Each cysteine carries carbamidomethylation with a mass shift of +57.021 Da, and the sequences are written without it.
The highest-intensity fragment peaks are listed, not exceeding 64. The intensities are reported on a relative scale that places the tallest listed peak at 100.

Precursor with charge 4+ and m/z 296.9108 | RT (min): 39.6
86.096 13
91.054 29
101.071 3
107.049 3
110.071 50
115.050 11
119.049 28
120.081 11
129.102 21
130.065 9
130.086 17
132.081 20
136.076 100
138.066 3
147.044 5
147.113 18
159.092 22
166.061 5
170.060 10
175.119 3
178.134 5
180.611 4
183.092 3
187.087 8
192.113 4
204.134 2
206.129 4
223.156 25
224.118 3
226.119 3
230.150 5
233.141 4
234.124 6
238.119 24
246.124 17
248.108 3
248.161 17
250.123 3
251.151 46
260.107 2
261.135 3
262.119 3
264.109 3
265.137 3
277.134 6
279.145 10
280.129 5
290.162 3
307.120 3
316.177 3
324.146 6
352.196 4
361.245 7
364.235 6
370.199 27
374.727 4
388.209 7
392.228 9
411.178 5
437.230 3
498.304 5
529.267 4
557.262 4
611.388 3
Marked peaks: y(1) +K at 147.11, y(2) +T at 248.16, y(3) +L at 361.25, y(4) +H at 498.30, y(5) +L at 611.39, y(6)(2+) +H at 374.73, y(1)-H2O at 129.10, y(1)-NH3 at 130.09, y(2)-H2O at 230.15, int. HLT at 352.20, int. LHL at 364.24, int. HLH at 388.21, int. SWH at 411.18, int. WHL at 437.23, Imm-L/I at 86.10, Imm-H at 110.07, Imm-Y at 136.08, Imm-W at 159.09
Hits:
#1 YSWHLHLTK, firm
Modified residues: none
Calculated monoisotopic mass: 1183.6138 Da
Mass error: +0.2 ppm
Bonds covered: 6 of 8
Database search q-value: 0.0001
Protein match: Eukaryotic translation initiation factor 3 subunit 7, putative (TGME49_317720, A0A125YUR1)
Protein's organism: Toxoplasma gondii
Observed mass: 1183.614 Da
Residues whose order the peaks leave open: Y1-W3

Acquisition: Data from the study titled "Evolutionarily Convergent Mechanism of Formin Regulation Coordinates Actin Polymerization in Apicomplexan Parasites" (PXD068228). The sample is from Toxoplasma gondii ME49. Experimental condition: strain: ME49; extract: in-gel tryptic digest. enzyme=trypsin. The experiment used Orbitrap Eclipse as its mass spectrometer.